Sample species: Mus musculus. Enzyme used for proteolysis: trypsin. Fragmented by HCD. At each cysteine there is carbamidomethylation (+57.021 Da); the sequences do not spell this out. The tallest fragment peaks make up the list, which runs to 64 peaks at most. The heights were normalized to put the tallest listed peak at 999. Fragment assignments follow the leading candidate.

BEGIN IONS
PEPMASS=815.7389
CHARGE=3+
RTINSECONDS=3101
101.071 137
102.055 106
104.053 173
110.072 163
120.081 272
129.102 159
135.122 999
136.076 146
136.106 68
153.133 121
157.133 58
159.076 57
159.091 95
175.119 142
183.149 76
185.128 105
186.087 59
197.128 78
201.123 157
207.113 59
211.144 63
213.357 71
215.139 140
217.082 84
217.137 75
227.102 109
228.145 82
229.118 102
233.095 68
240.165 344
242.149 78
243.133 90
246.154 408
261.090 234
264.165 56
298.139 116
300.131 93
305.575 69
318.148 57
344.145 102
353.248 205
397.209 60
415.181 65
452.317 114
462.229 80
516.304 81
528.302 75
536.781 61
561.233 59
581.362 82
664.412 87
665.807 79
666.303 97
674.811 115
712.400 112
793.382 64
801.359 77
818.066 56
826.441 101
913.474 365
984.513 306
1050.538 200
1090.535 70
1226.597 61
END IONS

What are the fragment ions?
153.133: y1
240.165: y2
353.248: y3
452.317: y4
581.362: y5
712.400: y6
826.441: y7
913.474: y8
984.513: y9
264.165: b2
674.811: b11^2
135.122: y1-H2O
136.106: y1-NH3
246.154: b2-H2O
462.229: b4-H2O
665.807: b11-H2O^2
666.303: b11-NH3^2
102.055: a1
344.145: internal IDD
415.181: internal DDLA
104.053: immonium M

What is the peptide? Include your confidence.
{"EK(+6)SEMK(+6)MEIDDLASNMEVISK(+6)": 0.99}

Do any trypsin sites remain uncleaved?
No missed sites.

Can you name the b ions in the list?
b2 and b11.

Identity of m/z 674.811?
The peak at m/z 674.811 is the ion b11^2, which here means the first 11 residues (EKSEMKMEIDD), charge 2+.

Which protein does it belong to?
Myosin-1 (Myh1, Q5SX40), residues 1227 to 1247.